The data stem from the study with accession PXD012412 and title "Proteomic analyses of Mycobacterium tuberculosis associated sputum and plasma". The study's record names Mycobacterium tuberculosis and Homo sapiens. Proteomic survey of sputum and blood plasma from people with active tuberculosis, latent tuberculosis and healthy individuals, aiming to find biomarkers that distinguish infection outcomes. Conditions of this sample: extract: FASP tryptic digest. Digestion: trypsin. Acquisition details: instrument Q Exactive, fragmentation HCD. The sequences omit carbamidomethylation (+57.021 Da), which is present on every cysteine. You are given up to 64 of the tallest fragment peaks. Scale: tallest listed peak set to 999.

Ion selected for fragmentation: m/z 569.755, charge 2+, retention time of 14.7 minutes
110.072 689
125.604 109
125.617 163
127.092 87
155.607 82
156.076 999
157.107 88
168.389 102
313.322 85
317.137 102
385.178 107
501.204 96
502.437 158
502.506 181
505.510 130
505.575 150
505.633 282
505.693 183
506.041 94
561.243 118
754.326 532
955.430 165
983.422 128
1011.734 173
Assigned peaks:
156.076 y1 +H
385.178 y3 +TQ
317.137 b2 +RC
754.326 b7
983.422 b9 +TQ
955.430 a9
561.243 p-17^2+
110.072 immonium H
Matches:
1. RCPAPGDTQH	55%
2. other	45%
Measured neutral mass: 1137.495 Da